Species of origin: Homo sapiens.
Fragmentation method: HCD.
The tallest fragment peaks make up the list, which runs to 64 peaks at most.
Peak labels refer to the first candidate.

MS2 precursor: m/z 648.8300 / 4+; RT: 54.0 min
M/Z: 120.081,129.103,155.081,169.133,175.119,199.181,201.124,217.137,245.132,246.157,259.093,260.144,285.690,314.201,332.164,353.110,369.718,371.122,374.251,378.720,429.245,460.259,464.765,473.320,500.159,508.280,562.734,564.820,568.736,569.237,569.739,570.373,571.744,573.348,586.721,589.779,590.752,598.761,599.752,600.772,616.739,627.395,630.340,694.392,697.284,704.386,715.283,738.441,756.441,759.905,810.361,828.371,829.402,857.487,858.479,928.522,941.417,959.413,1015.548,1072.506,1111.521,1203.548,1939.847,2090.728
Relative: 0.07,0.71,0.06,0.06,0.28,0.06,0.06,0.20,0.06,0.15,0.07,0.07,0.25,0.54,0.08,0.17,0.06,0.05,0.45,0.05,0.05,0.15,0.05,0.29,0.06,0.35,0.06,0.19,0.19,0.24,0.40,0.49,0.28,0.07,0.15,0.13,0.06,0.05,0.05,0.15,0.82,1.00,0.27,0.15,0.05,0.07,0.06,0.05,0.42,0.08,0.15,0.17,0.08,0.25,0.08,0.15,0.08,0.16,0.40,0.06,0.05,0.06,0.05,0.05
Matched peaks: 175.119 is y1 +R, 246.157 is y2 +A, 374.251 is y3 +K, 473.320 is y4 +V, 570.373 is y5 +P, 285.690 is y5++, 627.395 is y6 +G, 314.201 is y6++, 756.441 is y7 +E, 378.720 is y7++, 857.487 is y8 +T, 429.245 is y8++, 928.522 is y9 +A, 464.765 is y9++, 1015.548 is y10 +S, 508.280 is y10++, 564.820 is y11++ +I, 630.340 is y12++ +M, 694.392 is y13++ +K, 759.905 is y14++ +M, 369.718 is y7-H2O++, 155.081 is internal GP, 201.124 is internal SL, 217.137 is internal LM-CO, 245.132 is internal LM, 259.093 is internal EE, 260.144 is internal MK, 332.164 is internal SLM, 460.259 is internal KSLM
Call: [+42.0106]-NSEEKSLMIMKMISATEGPVKAR
Match confidence: 90%
Chemical formula: C109H190N30O36S3
Theoretical neutral mass: 2591.3121 Da
Matched intensity: 57%
Bond coverage: 14 of 22
Protein match: MTOR-associated protein MEAK7 (MEAK7, Q6P9B6)
Location: 102-124
Species: Homo sapiens
Observed mass: 2591.291 Da
Stretches of unproven order: N1-I9